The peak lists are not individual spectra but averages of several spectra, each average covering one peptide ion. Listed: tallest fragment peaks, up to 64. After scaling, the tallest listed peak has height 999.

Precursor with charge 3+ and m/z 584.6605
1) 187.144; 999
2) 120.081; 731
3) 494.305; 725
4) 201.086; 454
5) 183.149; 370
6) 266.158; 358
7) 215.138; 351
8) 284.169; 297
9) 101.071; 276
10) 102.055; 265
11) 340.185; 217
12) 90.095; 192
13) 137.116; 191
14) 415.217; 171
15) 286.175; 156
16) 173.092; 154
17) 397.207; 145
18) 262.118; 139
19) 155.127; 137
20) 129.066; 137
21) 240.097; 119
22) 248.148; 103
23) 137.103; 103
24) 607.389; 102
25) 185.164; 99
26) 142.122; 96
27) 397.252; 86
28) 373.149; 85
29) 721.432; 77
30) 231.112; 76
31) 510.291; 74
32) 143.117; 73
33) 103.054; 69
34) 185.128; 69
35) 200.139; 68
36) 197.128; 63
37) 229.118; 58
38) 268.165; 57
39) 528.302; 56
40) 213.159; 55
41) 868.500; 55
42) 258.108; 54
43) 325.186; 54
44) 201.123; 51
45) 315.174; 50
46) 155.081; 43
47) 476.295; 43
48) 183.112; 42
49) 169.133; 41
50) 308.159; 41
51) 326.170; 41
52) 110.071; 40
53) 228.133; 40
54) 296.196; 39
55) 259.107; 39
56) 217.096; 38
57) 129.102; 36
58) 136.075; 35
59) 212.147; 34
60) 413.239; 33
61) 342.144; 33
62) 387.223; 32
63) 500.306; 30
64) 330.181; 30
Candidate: TIAELVEQFNLPIEK[+8.0142] (confidence 0.99)
Molecular formula: C74[13C]6H130N16[15N]2O25 | Bond coverage: 11 of 14 | Protein match: Proline--tRNA ligase (proS, P16659) | Organism: Escherichia coli
Ions assigned: 155.127 [y1], 284.169 [y2], 397.252 [y3], 494.305 [y4], 607.389 [y5], 721.432 [y6], 868.500 [y7], 215.138 [b2], 286.175 [b3], 415.217 [b4], 528.302 [b5], 137.116 [y1-H2O], 266.158 [y2-H2O], 476.295 [y4-H2O], 197.128 [b2-H2O], 268.165 [b3-H2O], 397.207 [b4-H2O], 510.291 [b5-H2O], 187.144 [a2], 387.223 [a4], 500.306 [a5], 173.092 [AE-CO internal], 185.128 [IA internal], 185.164 [LV-CO internal], 200.139 [NL-CO internal], 201.086 [AE internal], 201.123 [VE-CO internal], 213.159 [LV internal], 228.133 [NL internal], 229.118 [VE internal], 240.097 [EQ-H2O internal], 258.108 [EQ internal], 262.118 [FN internal], 325.186 [NLP internal], 340.185 [PIE internal], 413.239 [AELV internal], 101.071 [immonium Q], 102.055 [immonium E], 120.081 [immonium F]

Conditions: Species sampled: Escherichia coli. Fragmentation method: HCD.